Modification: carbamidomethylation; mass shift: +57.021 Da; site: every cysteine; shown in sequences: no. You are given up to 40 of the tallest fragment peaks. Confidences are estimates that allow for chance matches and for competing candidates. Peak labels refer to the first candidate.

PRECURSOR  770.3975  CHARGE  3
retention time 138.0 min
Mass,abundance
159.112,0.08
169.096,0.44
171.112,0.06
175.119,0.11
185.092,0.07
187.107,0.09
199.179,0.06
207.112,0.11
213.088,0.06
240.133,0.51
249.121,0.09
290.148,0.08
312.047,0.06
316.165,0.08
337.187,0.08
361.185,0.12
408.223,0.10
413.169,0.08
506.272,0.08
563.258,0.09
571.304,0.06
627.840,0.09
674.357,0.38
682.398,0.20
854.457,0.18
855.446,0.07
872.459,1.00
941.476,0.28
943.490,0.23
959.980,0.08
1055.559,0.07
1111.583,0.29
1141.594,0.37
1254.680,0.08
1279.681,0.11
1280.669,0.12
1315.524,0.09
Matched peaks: y(1) +R (175.12); y(4) +PFS (506.27); y(6) +PA (674.36); y(8) +PT (872.46); y(9) +A (943.49); y(11) +PA (1111.58); y(13) +PA (1279.68); b(3) +AAF (290.15); b(4) +A (361.19); b(6) +MA (563.26); y(8)-18 (854.46); y(8)-17 (855.45); int(PA) (169.10); int(DP-28) (185.09); int(DP) (213.09); int(PAA) (240.13); int(MAL) (316.17); int(PAAP) (337.19); int(PAAPA) (408.22)
Likeliest peptide: AAFAMALDPAAPAPAAPTPAPFSR
Match confidence: 0.90
Modifications: none
Error: +1.4 ppm
Explained intensity: 66%
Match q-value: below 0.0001
Precursor neutral mass: 2308.171 Da

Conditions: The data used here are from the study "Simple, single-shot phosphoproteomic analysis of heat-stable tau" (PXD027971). The study's record names Macaca mulatta and Rattus norvegicus. Heat-stable (boiled, high salt, beta-mercaptoethanol) brain lysate; DTT or TCEP reduction, iodoacetamide alkylation, trypsin digestion, C18 desalting; total or TiO2-enriched phosphopeptides; nanoAcquity C18 140 min gradient, Q Exactive Plus, top-20 DDA HCD. Sample details: material: dorsolateral prefrontal cortex; time: 7 years of age; age group: young; extract: heat-stable fraction, total lysate (unenriched). Proteins were subjected to digestion with trypsin.